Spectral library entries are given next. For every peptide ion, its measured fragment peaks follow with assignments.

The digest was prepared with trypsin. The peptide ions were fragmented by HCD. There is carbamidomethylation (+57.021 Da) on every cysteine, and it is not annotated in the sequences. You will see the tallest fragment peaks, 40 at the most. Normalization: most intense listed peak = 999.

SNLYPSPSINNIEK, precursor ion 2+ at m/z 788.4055
{202.082, 999} b2
{1098.577, 672} y10
{315.167, 531} b3
{914.493, 218} y8
{287.170, 79} a3
{185.056, 75} b2-17
{1261.650, 67} y11
{1081.564, 59} y10-17
{185.093, 58} int(PS)
{457.750, 53} y8^2+
{617.327, 53} y5
{1001.525, 49} y9
{270.146, 47}
{823.430, 43}
{1197.254, 43}
{1080.579, 42} y10-18
{157.097, 42} int(PS-28)
{503.284, 42} y4
{244.163, 41}
{433.207, 37}
{1075.825, 35}
{362.332, 34}
{201.783, 29}
{200.139, 28}
{209.629, 26}
{202.062, 19}
Conf.: confident